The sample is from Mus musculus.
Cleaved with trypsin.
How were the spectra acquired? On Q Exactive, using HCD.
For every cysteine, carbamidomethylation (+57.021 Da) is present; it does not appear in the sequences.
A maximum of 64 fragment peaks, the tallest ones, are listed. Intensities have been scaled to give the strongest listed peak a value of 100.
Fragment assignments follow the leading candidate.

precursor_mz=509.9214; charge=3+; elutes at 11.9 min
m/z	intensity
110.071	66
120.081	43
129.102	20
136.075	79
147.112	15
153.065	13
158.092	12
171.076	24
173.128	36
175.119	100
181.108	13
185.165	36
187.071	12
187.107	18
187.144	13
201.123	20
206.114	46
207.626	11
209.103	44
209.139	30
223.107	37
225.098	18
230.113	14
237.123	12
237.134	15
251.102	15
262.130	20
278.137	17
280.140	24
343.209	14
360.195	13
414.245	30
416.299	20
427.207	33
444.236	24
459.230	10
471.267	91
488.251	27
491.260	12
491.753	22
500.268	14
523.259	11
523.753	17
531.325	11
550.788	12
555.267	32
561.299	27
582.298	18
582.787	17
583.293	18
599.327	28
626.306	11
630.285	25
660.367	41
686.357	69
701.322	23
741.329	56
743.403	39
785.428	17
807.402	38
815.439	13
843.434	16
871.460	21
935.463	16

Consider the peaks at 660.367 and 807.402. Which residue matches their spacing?
Observed 147.035, residue mass 147.035, matched to methionine (M) with oxidation.

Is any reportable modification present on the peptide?
Yes, modified as follows: oxidation on M7.

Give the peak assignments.
175.119 is y1, 416.299 is y3, 531.325 is y4, 660.367 is y5, 807.402 is y6, 935.463 is y7, 582.787 is y9^2+, 201.123 is b2, 158.092 is y1-NH3, 743.403 is y6-CH4SO, 871.460 is y7-CH4SO, 459.230 is y7-H2O^2+, 523.259 is y8-H2O^2+, 523.753 is y8-NH3^2+, 550.788 is y9-CH4SO^2+, 173.128 is a2, 136.075 is immonium Y, 583.293 is y9^2+ isotope

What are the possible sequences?
LSYTQQM(ox)EDLKR 99%

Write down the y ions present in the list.
y1, y3, y4, y5, y6, y7 and y9.

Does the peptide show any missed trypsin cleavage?
1 altogether: after K11.

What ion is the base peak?
The peak at m/z 175.119 is y1: the last residue (R), charge 1+.